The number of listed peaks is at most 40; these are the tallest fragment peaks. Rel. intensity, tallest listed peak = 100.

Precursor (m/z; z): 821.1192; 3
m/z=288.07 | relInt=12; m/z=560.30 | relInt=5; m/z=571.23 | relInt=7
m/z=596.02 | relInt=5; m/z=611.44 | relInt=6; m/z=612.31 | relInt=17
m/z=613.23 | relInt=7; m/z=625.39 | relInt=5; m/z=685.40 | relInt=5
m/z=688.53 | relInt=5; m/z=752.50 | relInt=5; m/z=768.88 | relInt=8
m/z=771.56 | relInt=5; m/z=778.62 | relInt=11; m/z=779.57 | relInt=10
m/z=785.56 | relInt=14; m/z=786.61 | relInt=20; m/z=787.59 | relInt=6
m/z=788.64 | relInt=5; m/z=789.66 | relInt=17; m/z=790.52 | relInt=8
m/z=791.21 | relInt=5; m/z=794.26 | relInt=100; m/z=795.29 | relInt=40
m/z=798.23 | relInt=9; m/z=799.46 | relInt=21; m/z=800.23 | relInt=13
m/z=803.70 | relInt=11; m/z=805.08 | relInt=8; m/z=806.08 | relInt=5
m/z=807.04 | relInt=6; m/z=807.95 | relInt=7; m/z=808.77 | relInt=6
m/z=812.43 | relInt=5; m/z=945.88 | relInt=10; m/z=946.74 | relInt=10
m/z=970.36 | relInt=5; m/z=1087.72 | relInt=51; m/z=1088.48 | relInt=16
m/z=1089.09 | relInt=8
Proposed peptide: (+57.02)-ARDIVPGDIVEVAVGDKVPADLR
How sure: 35%
Measured neutral mass: 2460.336 Da
Ion assignments:
m/z=288.07 | relInt=12 | assignment=y2; m/z=560.30 | relInt=5 | assignment=unknown; m/z=571.23 | relInt=7 | assignment=y5
m/z=596.02 | relInt=5 | assignment=unknown; m/z=611.44 | relInt=6 | assignment=unknown; m/z=612.31 | relInt=17 | assignment=b5
m/z=613.23 | relInt=7 | assignment=b5 13C; m/z=625.39 | relInt=5 | assignment=unknown; m/z=685.40 | relInt=5 | assignment=unknown
m/z=688.53 | relInt=5 | assignment=unknown; m/z=752.50 | relInt=5 | assignment=unknown; m/z=768.88 | relInt=8 | assignment=unknown
m/z=771.56 | relInt=5 | assignment=unknown; m/z=778.62 | relInt=11 | assignment=y22³⁺; m/z=779.57 | relInt=10 | assignment=unknown
m/z=785.56 | relInt=14 | assignment=unknown; m/z=786.61 | relInt=20 | assignment=unknown; m/z=787.59 | relInt=6 | assignment=unknown
m/z=788.64 | relInt=5 | assignment=unknown; m/z=789.66 | relInt=17 | assignment=unknown; m/z=790.52 | relInt=8 | assignment=unknown
m/z=791.21 | relInt=5 | assignment=y15²⁺; m/z=794.26 | relInt=100 | assignment=unknown; m/z=795.29 | relInt=40 | assignment=unknown
m/z=798.23 | relInt=9 | assignment=y7; m/z=799.46 | relInt=21 | assignment=unknown; m/z=800.23 | relInt=13 | assignment=unknown
m/z=803.70 | relInt=11 | assignment=unknown; m/z=805.08 | relInt=8 | assignment=unknown; m/z=806.08 | relInt=5 | assignment=unknown
m/z=807.04 | relInt=6 | assignment=unknown; m/z=807.95 | relInt=7 | assignment=unknown; m/z=808.77 | relInt=6 | assignment=unknown
m/z=812.43 | relInt=5 | assignment=unknown; m/z=945.88 | relInt=10 | assignment=b18²⁺; m/z=946.74 | relInt=10 | assignment=unknown
m/z=970.36 | relInt=5 | assignment=y9; m/z=1087.72 | relInt=51 | assignment=b21²⁺; m/z=1088.48 | relInt=16 | assignment=unknown
m/z=1089.09 | relInt=8 | assignment=y21²⁺

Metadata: The peptides result from digestion with trypsin. The peptide ions were fragmented by CID. Low-resolution MS/MS; allow 0.5 m/z on fragment masses.